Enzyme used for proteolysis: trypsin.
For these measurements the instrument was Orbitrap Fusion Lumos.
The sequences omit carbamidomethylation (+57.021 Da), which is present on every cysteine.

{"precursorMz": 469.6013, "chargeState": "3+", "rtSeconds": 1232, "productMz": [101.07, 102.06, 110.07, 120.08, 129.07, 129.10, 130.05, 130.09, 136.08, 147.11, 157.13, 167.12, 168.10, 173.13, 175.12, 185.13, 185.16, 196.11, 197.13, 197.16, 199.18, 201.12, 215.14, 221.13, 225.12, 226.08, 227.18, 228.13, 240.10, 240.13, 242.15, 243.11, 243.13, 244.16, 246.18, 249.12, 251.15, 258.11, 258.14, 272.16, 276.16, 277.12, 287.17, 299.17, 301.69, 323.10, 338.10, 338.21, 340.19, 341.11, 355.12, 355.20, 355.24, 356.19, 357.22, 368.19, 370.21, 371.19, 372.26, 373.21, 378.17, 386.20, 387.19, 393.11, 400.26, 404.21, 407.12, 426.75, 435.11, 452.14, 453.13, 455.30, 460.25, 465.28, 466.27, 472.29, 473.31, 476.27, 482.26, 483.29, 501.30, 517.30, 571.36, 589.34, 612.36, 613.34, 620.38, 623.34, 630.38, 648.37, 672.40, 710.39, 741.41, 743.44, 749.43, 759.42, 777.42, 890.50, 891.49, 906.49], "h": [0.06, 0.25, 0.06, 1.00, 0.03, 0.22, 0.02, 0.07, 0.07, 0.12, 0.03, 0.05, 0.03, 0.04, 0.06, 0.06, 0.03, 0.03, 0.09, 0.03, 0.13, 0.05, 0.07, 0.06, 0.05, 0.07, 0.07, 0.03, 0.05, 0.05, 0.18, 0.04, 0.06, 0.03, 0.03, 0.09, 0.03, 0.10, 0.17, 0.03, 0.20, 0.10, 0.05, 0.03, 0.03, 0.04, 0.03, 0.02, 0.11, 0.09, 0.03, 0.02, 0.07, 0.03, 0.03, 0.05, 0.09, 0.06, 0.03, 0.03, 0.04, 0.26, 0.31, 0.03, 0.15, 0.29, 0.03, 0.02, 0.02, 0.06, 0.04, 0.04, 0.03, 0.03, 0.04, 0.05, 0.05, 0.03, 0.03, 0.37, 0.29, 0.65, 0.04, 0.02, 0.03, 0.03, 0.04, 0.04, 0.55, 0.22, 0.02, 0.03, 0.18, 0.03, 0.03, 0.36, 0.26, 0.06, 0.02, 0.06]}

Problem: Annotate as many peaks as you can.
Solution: 147.11: y1 +K; 276.16: y2 +E; 404.21: y3 +Q; 517.30: y4 +I; 630.38: y5 +I; 759.42: y6 +E; 906.49: y7 +F; 287.17: b3 +KSA; 400.26: b4 +L; 501.30: b5 +T; 648.37: b6 +F; 777.42: b7 +E; 890.50: b8 +I; 129.10: y1-H2O; 130.09: y1-NH3; 258.14: y2-H2O; 386.20: y3-H2O; 387.19: y3-NH3; 741.41: y6-H2O; 483.29: b5-H2O; 242.15: b5-H2O++; 372.26: a4; 473.31: a5; 620.38: a6; 749.43: a7; 157.13: int(AL-CO); 185.13: int(AL); 197.13: int(LT-H2O); 199.18: int(II-CO); 215.14: int(LT); 221.13: int(TF-CO); 225.12: int(EI-H2O); 227.18: int(II); 240.10: int(QE-H2O); 243.13: int(EI); 249.12: int(TF); 258.11: int(QE); 277.12: int(FE); 371.19: int(IQE); 373.21: int(SALT); 378.17: int(TFE); 101.07: immonium Q; 102.06: immonium E; 120.08: immonium F

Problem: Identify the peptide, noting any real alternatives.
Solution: KSALTFEIIQEK (99%)